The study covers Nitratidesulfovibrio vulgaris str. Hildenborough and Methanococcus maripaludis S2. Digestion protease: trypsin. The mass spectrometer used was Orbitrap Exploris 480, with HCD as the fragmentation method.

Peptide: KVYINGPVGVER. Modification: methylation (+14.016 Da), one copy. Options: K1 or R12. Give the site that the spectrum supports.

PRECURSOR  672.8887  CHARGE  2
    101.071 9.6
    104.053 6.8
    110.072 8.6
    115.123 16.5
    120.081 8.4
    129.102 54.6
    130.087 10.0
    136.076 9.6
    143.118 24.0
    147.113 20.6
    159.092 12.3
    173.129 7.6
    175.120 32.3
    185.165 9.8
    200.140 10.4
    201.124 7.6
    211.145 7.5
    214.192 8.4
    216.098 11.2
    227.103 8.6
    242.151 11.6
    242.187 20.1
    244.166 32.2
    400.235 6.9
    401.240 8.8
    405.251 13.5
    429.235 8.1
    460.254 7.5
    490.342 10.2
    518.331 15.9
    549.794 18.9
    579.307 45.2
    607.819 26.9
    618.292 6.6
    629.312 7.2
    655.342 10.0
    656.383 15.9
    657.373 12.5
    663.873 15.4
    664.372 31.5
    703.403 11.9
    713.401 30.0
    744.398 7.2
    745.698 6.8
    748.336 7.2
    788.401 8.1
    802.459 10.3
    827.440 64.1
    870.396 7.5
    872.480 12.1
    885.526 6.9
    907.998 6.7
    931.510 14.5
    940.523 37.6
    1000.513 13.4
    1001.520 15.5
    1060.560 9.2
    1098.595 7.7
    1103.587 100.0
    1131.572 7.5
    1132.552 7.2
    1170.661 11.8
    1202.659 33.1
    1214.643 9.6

The assignment to K1 agrees with y8 at 827.440, y9 at 940.523 and y10 at 1103.587, while the assignment to R12 does not. Site assignment: K1 (K(me)VYINGPVGVER).

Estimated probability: 0.90
Interpreted peaks:
175.12 → y1
460.25 → y4
656.38 → y6
713.40 → y7
827.44 → y8
940.52 → y9
1103.59 → y10
1202.66 → y11
242.19 → b2
405.25 → b3
518.33 → b4
885.53 → b8
1170.66 → b11
115.12 → a1
214.19 → a2
490.34 → a4
663.87 → precursor-H2O++
664.37 → precursor-NH3++
136.08 → imm. Y